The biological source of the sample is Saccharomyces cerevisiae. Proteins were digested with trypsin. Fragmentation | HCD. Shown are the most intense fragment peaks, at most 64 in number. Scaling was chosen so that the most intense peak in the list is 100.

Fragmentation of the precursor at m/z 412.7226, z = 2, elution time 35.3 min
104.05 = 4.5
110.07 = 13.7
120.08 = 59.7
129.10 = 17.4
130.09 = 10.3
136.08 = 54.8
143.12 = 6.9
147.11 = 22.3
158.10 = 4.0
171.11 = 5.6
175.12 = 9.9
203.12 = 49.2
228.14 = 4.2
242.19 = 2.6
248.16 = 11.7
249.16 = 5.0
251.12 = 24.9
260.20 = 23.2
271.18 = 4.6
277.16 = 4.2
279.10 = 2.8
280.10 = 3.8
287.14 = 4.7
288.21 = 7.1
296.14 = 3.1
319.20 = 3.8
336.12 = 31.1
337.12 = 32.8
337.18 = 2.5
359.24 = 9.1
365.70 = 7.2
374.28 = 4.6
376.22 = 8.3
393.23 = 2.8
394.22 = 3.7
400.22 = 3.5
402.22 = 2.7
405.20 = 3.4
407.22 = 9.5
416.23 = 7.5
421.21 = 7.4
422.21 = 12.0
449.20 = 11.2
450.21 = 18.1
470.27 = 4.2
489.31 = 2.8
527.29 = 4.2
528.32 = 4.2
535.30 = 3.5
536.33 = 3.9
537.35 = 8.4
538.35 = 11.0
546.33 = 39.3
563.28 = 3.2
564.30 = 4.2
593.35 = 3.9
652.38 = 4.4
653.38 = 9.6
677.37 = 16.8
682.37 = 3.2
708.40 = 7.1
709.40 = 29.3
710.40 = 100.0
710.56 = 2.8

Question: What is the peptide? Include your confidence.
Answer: FMGLGATK - 99%

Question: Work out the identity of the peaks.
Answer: Imm-M = 104.05 | Imm-F = 120.08 | y1-H2O = 129.10 | y1-NH3 = 130.09 | y1 = 147.11 | internal-GLG = 228.14 | y2 = 248.16 | a2 = 251.12 | y3 = 319.20 | y4 = 376.22 | y5 = 489.31 | y6-H2O = 528.32 | y6 = 546.33 | y7 = 677.37

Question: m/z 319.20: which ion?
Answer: m/z 319.20 represents y3, namely the last 3 residues (ATK), charge 1+.

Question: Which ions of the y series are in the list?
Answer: y1, y2, y3, y4, y5, y6 and y7.

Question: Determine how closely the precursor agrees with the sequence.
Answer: The calculated value is m/z 412.7204, and the resulting error is +5.4 ppm.